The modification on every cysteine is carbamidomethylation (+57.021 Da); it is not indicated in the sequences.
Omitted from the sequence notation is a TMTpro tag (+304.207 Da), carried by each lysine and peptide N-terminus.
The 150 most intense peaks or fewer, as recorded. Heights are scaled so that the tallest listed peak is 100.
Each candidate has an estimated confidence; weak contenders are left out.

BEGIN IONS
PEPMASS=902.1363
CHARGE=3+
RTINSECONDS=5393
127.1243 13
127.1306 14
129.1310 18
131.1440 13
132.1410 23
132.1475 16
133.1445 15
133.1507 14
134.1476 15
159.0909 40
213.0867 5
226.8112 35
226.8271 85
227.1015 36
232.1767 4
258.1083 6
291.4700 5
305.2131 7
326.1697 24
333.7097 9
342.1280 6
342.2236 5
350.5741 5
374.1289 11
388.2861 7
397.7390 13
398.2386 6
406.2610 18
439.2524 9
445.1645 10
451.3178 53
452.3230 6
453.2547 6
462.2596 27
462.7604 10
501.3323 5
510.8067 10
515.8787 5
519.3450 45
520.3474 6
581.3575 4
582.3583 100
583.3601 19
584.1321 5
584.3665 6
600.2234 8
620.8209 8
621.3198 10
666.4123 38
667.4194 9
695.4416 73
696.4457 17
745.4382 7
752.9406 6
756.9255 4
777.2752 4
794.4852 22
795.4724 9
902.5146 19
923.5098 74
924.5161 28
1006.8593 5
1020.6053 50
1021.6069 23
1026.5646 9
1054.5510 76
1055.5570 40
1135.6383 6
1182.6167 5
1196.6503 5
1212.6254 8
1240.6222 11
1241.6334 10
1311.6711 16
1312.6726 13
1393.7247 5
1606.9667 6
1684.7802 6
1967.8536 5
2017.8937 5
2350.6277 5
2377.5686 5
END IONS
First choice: TIFQEMWASGNDPEVIMK (confident)
Mods: only the fixed ones
Formula: C109[13C]14H192N24[15N]4O35S2
Explained intensity: 73%
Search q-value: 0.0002
Protein match: Aspartyl/glutamyl-tRNA(Asn/Gln) amidotransferase subunit B (gatB, P61341)
Position in protein: 391-408
Protein's organism: Bdellovibrio bacteriovorus
Neutral mass: 2703.387 Da
Residues whose order the peaks leave open: Q4-E5, S9-N11, P13-V15
Peak annotations: 451.32: y1, 582.36: y2, 695.44: y3, 1020.61: y6, 510.81: y6^2, 1135.64: y7, 1393.72: y10, 406.26: b1, 519.35: b2, 666.41: b3, 923.51: b5, 1054.55: b6, 1240.62: b7, 1311.67: b8, 1684.78: b12, 501.33: b2-H2O, 1026.56: a6, 213.09: int. DP, 227.10: int. PE, 258.11: int. QE, 326.17: int. PEV, 342.13: int. DPE, 374.13: int. SGND, 439.25: int. PEVI, 159.09: immonium W, 305.21: intact tag, 127.12: reporter, 127.13: reporter, 129.13: reporter, 131.14: reporter, 132.14: reporter, 132.15: reporter, 133.14: reporter, 133.15: reporter, 134.15: reporter, 452.32: y1 iso1, 520.35: b2 iso1, 583.36: y2 iso1, 584.37: y2 iso2, 667.42: b3 iso1, 696.45: y3 iso1, 924.52: b5 iso1, 1021.61: y6 iso1, 1055.56: b6 iso1, 1241.63: b7 iso1, 1312.67: b8 iso1

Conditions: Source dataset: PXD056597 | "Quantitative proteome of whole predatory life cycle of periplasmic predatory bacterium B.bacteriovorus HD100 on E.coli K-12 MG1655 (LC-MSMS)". The material is from Bdellovibrio bacteriovorus HD100. The sample: strain: HD100 and K-12 MG1655; material: cell pellet; genotype: wild type; medium: Ca/HEPES buffer. Proteins were digested with trypsin. Which instrument? Orbitrap Fusion Lumos.